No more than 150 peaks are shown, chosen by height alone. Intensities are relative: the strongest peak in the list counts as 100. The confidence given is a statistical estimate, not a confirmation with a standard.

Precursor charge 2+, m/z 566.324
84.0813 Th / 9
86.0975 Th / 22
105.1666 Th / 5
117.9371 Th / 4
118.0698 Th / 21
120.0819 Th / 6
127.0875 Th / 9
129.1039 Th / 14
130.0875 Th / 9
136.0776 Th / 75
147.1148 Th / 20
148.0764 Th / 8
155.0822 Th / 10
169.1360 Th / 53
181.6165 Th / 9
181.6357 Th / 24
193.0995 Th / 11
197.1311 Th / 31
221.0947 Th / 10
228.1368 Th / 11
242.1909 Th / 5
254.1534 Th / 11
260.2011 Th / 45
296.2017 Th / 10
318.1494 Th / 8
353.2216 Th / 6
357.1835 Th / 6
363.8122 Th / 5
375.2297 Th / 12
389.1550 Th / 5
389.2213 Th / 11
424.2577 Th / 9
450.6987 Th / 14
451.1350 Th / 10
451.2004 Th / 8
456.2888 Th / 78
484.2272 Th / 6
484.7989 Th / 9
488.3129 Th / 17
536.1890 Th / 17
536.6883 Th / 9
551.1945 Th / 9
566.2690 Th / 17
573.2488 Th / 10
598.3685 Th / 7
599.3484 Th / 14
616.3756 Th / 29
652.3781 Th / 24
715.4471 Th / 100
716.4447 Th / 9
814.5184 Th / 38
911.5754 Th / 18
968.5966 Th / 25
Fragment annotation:
147.1148	y1
260.2011	y2
375.2297	y3
488.3129	y4
616.3756	y5
715.4471	y6
814.5184	y7
911.5754	y8
456.2888	y8²⁺
968.5966	y9
484.7989	y9²⁺
221.0947	b2
318.1494	b3
129.1039	y1-H2O
130.0875	y1-NH3
242.1909	y2-H2O
598.3685	y5-H2O
599.3484	y5-NH3
193.0995	a2
127.0875	internal-GP-CO
155.0822	internal-GP
169.1360	internal-PV-CO
197.1311	internal-PV
228.1368	internal-VQ
254.1534	internal-GPV
296.2017	internal-PVV
353.2216	internal-GPVV
357.1835	internal-QID
652.3781	internal-PVVQID
84.0813	immonium K-NH3
86.0975	immonium L/I
136.0776	immonium Y
716.4447	y6 isotope
Hits:
1) YGPVVQIDLK - very high, 99%
Mods: none
Calculated monoisotopic mass: 1130.6336 Da
Matched intensity: 78%
Bonds covered: 9 of 9
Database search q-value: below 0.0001
Precursor neutral mass: 1130.633 Da
Residues the ladder does not order: none

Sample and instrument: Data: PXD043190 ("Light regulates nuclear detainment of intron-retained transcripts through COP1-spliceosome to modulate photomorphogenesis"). Origin (species): Arabidopsis thaliana. Sample details: genotype: DCS1 overexpression (YFP tag); treatment: immunoprecipitation bait DCS1 (YFP tag). Protease: trypsin. Data were collected with HCD fragmentation on Orbitrap Fusion.